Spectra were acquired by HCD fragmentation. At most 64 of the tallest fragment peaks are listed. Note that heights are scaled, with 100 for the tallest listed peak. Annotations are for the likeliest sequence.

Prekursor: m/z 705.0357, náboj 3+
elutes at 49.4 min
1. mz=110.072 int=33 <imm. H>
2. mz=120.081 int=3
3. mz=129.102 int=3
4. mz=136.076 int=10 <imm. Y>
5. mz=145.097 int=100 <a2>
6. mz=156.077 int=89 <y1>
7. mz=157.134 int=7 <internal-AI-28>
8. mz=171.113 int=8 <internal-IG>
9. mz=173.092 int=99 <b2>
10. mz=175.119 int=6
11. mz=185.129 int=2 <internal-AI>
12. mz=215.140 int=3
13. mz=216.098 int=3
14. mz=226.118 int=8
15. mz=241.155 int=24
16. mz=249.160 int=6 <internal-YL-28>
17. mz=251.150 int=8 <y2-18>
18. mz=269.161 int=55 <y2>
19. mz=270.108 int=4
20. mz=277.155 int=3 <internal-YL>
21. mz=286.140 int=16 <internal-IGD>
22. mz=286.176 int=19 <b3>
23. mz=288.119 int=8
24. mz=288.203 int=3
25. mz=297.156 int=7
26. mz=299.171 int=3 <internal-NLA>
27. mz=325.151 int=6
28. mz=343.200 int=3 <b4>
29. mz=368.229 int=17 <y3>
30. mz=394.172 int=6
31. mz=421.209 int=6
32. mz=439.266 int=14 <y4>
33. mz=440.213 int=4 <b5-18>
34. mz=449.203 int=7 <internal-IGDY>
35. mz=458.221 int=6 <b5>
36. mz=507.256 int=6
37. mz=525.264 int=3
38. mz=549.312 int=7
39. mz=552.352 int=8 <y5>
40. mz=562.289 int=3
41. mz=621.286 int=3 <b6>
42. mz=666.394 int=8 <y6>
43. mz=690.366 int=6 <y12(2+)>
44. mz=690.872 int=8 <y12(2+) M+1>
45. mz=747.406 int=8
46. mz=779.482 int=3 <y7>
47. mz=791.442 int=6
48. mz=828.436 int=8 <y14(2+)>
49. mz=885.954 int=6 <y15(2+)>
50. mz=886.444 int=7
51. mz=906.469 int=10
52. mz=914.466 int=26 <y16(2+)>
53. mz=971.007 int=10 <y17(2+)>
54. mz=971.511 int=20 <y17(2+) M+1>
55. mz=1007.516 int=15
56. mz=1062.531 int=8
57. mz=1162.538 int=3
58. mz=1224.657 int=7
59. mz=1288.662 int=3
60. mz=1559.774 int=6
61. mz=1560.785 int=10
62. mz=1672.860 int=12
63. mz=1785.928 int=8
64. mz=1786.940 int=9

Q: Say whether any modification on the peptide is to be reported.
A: No modifications to list.

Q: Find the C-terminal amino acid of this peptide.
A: Histidine [H].

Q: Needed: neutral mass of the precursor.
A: 2112.085 Da, which is the difference m/z − 1.00728 multiplied by 3.

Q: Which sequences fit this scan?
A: TAIGDYLGEREELNLAVLH
Match confidence: very high

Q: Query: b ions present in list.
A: b2, b3, b4, b5 and b6.

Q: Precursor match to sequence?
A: The calculated m/z comes out at 705.0357, for an error of +0.1 ppm.

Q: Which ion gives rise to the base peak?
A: The peak at m/z 145.097 is a2: the first 2 residues (TA), charge 1+, minus CO.

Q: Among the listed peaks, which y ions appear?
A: y1, y2, y3, y4, y5, y6, y7, y12, y14, y15, y16 and y17.